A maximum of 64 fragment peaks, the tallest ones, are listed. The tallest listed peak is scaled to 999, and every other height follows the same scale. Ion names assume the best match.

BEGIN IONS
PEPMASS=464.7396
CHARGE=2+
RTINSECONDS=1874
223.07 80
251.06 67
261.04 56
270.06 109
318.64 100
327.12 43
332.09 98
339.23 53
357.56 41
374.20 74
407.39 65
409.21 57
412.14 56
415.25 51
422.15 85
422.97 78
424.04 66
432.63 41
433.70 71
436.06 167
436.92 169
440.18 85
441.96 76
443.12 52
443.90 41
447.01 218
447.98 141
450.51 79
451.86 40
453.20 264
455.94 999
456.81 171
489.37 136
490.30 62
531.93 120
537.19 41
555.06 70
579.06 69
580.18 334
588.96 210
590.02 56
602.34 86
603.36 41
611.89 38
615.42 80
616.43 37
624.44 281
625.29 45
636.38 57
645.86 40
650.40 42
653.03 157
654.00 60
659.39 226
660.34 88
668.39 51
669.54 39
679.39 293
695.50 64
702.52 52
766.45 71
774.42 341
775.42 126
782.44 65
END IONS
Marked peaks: y3 +INK at 374.20, y4 +D at 489.37, y5 +L at 602.34, y6 +G at 659.39, y7 +N(+0.98) at 774.42, b3 +GPN(+0.98) at 270.06, b4 +G at 327.12, b5 +L at 440.18, b7 +DI at 668.39, b8 +N at 782.44, b5-H2O at 422.15, b6-H2O at 537.19, b7-H2O at 650.40, parent-H2O^2+ at 455.94, y5 iso1 at 603.36, y6 iso1 at 660.34, y7 iso1 at 775.42
Proposed peptide: GPN(+0.98)GLDINK
ID confidence: 0.98
Could also be: none
Elemental formula: C39H65N11O15
Precursor mass error: -1.6 ppm
Share of listed intensity explained: 36%
Cleavages seen: 7 of 8
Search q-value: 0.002
Precursor neutral mass: 927.465 Da

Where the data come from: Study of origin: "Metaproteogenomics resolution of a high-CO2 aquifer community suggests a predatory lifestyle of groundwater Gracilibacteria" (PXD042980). Conditions of this sample: organism: groundwater microbial community; material: filtered groundwater biomass; setting: high-CO2 cold-water geyser groundwater; extract: SDS protein extract, in-gel tryptic digest. The proteins had been digested by trypsin. Instrument: LTQ Orbitrap Elite; fragmentation: CID. Fragment m/z values are accurate only to about 0.5.